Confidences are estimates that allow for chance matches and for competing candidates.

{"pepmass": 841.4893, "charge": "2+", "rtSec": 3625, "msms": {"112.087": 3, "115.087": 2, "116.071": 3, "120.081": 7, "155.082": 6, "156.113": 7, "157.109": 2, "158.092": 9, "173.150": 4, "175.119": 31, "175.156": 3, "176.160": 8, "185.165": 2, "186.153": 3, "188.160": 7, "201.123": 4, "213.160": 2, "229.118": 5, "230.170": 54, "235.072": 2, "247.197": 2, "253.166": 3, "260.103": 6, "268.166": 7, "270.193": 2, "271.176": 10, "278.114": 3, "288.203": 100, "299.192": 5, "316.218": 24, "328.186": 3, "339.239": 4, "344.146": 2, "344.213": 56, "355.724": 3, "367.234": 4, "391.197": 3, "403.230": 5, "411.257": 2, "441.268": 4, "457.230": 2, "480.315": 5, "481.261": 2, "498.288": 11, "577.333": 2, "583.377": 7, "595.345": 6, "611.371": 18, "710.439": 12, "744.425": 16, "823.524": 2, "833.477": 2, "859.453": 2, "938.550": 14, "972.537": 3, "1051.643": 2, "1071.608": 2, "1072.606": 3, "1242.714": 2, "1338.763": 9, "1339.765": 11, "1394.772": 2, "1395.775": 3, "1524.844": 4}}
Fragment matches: 175.119: y1 | 288.203: y2 | 403.230: y3 | 744.425: y6 | 859.453: y7 | 972.537: y8 | 1071.608: y9 | 1338.763: y12 | 344.213: b1 | 441.268: b2 | 498.288: b3 | 611.371: b4 | 710.439: b5 | 823.524: b6 | 938.550: b7 | 1051.643: b8 | 1394.772: b11 | 157.109: y1-18 | 158.092: y1-17 | 270.193: y2-18 | 271.176: y2-17 | 481.261: b3-17 | 316.218: a1 | 583.377: a4 | 155.082: PG internal | 185.165: LV-28 internal | 201.123: LD-28 internal | 213.160: LV internal | 229.118: LD internal | 268.166: PGL internal | 328.186: VLD internal | 344.146: VED internal | 367.234: PGLV internal | 457.230: DIVE internal | 480.315: PGLVL internal | 595.345: PGLVLD internal | 112.087: immonium R-17 | 230.170: intact tag | 1072.606: y9 iso1 | 1339.765: y12 iso1 | 1395.775: b11 iso1
Best match: [TMT6plex]-NPGLVLDIVEDLR
Chance of being right: 99%
Molecular formula: C72[13C]4H129N18[15N]O23; Share of listed intensity explained: 84%; Bonds covered: 11 of 12; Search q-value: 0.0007; Protein: Deoxyhypusine synthase (Dhps, Q3TXU5)

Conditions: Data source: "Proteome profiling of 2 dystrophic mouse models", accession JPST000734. Organism: Mus musculus. Sample details: strain: C57BL/6 background; material: tibialis anterior muscle; health: mixed: healthy and Duchenne muscular dystrophy models; time: 16 weeks of age; multiplexed genotypes: wild type, mdx, mdx52 (3 mice each); fraction: IEF fraction 20. Enzyme used for proteolysis: trypsin. The spectra come from Q Exactive, and fragmentation was by HCD.